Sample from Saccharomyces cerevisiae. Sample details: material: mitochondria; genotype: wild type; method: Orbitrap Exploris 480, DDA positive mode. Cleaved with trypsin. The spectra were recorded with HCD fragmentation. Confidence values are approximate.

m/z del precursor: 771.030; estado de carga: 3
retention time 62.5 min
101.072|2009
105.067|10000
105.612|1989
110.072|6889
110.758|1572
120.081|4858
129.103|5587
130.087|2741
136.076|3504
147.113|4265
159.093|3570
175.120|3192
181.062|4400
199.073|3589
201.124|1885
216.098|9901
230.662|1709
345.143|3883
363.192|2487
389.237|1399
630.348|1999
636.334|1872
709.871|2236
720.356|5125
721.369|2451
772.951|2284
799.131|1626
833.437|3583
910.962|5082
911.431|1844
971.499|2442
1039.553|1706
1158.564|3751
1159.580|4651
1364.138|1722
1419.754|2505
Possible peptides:
#1 SQEM[Oxidation]GGWTFITSHLANATSEK - good
Molecular formula: C99H151N27O35S
Share of listed intensity explained: 50%
Bond coverage: 8 of 20
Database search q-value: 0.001
From protein: rRNA methyltransferase 1, mitochondrial (MRM1, P25270)
Taxon: Saccharomyces cerevisiae
Measured neutral mass: 2310.068 Da
Stretches of unproven order: S1-Q2, M4-T8, I10-H13, A15-T18, S19-E20
Annotation: imm Q (101.072) | imm H (110.072) | imm F (120.081) | y(1)-H2O (129.103) | y(1)-NH3 (130.087) | y(1) (147.113) | imm W (159.093) | b(2)-NH3 (199.073) | b(2) (216.098) | b(3) (345.143) | y(3) (363.192) | y(12) 2+ (636.334) | y(13) 2+ (709.871) | y(7) (720.356) | y(8) (833.437)